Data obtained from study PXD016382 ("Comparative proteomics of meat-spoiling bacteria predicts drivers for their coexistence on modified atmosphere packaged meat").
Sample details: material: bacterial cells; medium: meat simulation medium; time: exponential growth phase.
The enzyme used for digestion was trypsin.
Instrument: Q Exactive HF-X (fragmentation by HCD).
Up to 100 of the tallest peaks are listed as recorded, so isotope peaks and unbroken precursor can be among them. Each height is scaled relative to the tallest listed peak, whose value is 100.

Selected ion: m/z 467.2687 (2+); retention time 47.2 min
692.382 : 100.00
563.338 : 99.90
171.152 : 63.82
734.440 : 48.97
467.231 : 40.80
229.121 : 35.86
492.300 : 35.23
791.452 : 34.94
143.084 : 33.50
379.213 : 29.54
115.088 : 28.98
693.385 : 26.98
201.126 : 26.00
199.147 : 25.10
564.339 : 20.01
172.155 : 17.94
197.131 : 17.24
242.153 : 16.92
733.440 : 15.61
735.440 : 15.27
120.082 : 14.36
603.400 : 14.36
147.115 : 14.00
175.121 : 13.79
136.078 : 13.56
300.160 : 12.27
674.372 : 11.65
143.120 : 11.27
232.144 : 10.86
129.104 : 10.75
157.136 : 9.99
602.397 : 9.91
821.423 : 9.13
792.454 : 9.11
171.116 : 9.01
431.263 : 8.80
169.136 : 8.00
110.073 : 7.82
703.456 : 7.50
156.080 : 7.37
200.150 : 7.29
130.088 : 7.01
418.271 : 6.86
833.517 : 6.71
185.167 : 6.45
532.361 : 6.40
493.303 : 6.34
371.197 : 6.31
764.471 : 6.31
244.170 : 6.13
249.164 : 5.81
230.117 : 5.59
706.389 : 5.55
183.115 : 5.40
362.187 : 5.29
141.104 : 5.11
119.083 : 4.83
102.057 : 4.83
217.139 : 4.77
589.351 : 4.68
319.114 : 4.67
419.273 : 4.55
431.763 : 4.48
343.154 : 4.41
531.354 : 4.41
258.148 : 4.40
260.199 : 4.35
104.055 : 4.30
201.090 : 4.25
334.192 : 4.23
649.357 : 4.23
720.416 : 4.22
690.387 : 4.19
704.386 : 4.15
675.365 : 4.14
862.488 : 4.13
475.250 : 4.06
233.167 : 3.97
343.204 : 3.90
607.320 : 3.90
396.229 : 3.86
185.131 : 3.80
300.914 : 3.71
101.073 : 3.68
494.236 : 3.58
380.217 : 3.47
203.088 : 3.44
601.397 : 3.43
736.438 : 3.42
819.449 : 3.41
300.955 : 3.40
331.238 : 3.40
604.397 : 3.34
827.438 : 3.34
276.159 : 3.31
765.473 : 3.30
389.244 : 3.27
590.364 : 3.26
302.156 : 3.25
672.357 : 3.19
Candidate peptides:
1. AAVEALFGR (prob. 0.99)
Molecular formula: C42H68N12O12
Explained intensity: 52%
Backbone bonds with an ion: 8 of 8
Taxon: Carnobacterium divergens
Ion assignments:
* 102.057 = E immonium
* 115.088 = a2
* 120.082 = F immonium
* 143.084 = b2
* 143.120 = int. AV-CO
* 157.136 = int. AL-CO
* 171.116 = int. AV
* 175.121 = y1
* 185.131 = int. AL
* 201.090 = int. EA
* 201.126 = int. VE-CO
* 229.121 = int. VE
* 232.144 = y2
* 242.153 = b3
* 300.160 = int. AVE
* 343.204 = a4
* 362.187 = y3-NH3
* 371.197 = b4
* 379.213 = y3
* 380.217 = y3 M+1
* 396.229 = y7^2
* 492.300 = y4
* 493.303 = y4 M+1
* 563.338 = y5
* 564.339 = y5 M+1
* 674.372 = y6-H2O
* 692.382 = y6
* 693.385 = y6 M+1
* 791.452 = y7
* 792.454 = y7 M+1
* 862.488 = y8